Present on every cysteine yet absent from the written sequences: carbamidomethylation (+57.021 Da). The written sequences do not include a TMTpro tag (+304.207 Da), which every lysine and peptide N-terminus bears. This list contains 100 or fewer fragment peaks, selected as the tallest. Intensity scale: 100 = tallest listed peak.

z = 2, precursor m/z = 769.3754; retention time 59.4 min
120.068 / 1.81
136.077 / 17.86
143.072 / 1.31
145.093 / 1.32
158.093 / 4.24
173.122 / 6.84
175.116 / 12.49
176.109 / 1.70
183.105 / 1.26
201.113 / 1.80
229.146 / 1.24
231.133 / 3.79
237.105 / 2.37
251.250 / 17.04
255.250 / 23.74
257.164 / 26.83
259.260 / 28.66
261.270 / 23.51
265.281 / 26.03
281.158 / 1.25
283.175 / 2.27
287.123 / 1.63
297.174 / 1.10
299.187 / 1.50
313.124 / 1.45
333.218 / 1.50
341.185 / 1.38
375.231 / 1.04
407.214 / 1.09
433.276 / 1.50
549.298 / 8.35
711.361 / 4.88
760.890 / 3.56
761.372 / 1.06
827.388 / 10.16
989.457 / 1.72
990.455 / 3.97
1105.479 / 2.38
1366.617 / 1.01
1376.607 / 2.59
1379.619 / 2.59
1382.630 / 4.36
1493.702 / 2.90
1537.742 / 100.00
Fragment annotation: 175.116 (y1 +R) | 375.231 (y3 +TV) | 549.298 (y5 +SS) | 827.388 (y7 +YD) | 1105.479 (y9 +YD) | 433.276 (b1 +Q) | 711.361 (b3 +YD) | 989.457 (b5 +YD) | 158.093 (y1-NH3) | 257.164 (y2-NH3) | 1537.742 (precursor) | 136.077 (imm(Y))
Peptide matches:
- QYDYDSSTVR [0.99]
Modified residues: only the fixed ones
Formula: C60[13C]7H101N15[15N]2O24
Precursor mass error: -1.2 ppm
Matched intensity: 52%
Backbone bonds with an ion: 5 of 9
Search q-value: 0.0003
Measured neutral mass: 1536.736 Da
Order not shown by the fragments: Y2-D3, Y4-D5, T8-V9

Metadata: Species of origin: Cricetulus griseus. The sample: run type: fraction series; strain: CHO-K1 GS; material: cells; extract: tryptic peptides, high pH reversed-phase fraction; fraction: fraction 1. Enzyme: trypsin. Mass spectrometer: timsTOF Pro.